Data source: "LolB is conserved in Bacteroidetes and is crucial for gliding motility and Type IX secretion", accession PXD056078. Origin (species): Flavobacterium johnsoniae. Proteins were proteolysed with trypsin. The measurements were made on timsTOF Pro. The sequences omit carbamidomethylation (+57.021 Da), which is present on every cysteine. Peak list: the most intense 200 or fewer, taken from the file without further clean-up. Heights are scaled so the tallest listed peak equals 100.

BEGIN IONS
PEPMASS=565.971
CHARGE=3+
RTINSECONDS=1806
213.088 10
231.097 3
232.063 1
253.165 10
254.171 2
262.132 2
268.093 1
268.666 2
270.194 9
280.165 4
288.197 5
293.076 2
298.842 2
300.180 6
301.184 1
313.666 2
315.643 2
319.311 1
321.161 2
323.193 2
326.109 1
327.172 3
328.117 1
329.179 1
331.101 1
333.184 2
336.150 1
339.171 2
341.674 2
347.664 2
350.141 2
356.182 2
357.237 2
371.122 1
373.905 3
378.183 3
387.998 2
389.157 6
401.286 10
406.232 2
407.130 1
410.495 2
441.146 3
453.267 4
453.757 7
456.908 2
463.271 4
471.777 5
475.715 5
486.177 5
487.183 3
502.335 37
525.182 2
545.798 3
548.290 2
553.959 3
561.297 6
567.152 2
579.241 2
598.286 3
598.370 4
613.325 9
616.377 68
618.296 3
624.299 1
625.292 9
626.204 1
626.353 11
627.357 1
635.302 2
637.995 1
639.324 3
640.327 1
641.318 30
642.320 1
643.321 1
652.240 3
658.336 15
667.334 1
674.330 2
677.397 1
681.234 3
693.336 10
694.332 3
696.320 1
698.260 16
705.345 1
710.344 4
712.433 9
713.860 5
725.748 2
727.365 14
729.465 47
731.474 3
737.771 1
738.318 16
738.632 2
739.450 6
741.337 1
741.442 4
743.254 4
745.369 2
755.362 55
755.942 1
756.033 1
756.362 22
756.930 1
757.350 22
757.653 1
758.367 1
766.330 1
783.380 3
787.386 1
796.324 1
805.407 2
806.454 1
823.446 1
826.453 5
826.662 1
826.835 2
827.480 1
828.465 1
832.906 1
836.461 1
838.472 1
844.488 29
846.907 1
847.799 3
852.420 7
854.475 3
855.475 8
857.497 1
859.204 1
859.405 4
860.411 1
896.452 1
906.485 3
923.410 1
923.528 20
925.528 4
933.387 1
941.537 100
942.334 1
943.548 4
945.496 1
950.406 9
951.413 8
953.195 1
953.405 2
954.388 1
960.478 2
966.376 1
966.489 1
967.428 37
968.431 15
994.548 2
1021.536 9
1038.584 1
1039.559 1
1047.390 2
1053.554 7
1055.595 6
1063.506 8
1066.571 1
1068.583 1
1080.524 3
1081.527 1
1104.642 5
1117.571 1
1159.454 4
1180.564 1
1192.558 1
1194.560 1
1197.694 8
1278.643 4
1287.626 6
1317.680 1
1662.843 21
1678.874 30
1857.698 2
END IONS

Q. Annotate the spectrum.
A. y2 288.197 | y3 401.286 | y4 502.335 | y5 616.377 | y6 729.465 | y7 844.488 | y8 941.537 | y9 1055.595 | y12²⁺ 713.860 | b2 270.194 | b5 641.318 | b5²⁺ 321.161 | b6 755.362 | b6²⁺ 378.183 | b7 852.420 | b8 967.428 | b9 1080.524 | b10 1194.560 | y5-H2O 598.370 | y5-NH3²⁺ 300.180 | y6-NH3 712.433 | y8-H2O 923.528 | y12-NH3²⁺ 705.345 | b2-NH3 253.165 | b5-NH3 624.299 | b8-NH3 950.406 | b8-NH3²⁺ 475.715 | b9-NH3 1063.506 | a5 613.325 | a6 727.365 | int. PD 213.088 | int. INT 329.179 | int. PCNN 486.177 | int. PCNNPD 698.260 | b2-NH3 iso1 254.171 | int. PCNN iso1 487.183 | b5 iso1 642.320 | b6 iso1 756.362 | b8-NH3 iso1 951.413 | b8 iso1 968.431 | b9 iso1 1081.527

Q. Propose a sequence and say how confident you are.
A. LRPCNNPDINTIIR (almost certain)

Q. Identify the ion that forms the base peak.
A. The signal at m/z 941.537 is annotated y8: the last 8 residues (PDINTIIR), charge 1+.

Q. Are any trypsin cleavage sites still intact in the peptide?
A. None.

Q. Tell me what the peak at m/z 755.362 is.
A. Ion: b6. m/z: 755.362. Corresponds to the first 6 residues (LRPCNN), charge 1+.

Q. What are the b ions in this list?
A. b2, b5, b6, b7, b8, b9 and b10.